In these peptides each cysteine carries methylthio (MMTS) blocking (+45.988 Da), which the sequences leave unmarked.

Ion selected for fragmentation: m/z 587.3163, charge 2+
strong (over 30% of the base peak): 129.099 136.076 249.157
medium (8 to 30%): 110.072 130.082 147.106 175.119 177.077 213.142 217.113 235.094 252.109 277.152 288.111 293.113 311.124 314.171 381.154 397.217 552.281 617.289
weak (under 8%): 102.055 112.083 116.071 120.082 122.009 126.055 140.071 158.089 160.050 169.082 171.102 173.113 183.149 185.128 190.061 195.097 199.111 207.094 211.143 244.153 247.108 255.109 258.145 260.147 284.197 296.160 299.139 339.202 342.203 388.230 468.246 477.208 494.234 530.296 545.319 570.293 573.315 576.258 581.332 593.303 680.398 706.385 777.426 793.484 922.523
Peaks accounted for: {"imm. E": 102.055, "imm. H": 110.072, "imm. Y": 136.076, "b2": 252.109, "internal VLA": 284.197, "internal ELV": 342.203, "b3": 381.154, "y4": 468.246, "b4-NH3": 477.208, "b4": 494.234, "y9 2+": 530.296, "y5": 581.332, "b5": 593.303, "y6": 680.398, "b6": 706.385, "b7": 777.426, "y7": 793.484, "y8": 922.523}
Possible identities:
#1 NHELVLAYSK: 99%
Mods: none
Formula: C53H84N14O16
Precursor mass error: -0.8 ppm
Share of listed intensity explained: 36%
Bond coverage: 7 of 9
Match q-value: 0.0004
Protein match: Aminodeoxyfutalosine nucleosidase (pfs, Q0PC20)
Neutral mass: 1172.618 Da
Residues the ladder does not order: Y8-K10

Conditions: Sample organism: Campylobacter jejuni subsp. jejuni 81116. Sample details: strain: 81116; genome: CP000814; material: cells; extract: periplasmic proteins (osmotic shock, TCA precipitation); medium: BHI with 5% fetal bovine serum; time: 16-18 h; setting: microaerobic, 37 °C. Proteins were proteolysed with trypsin. MS/MS acquired on Q Exactive.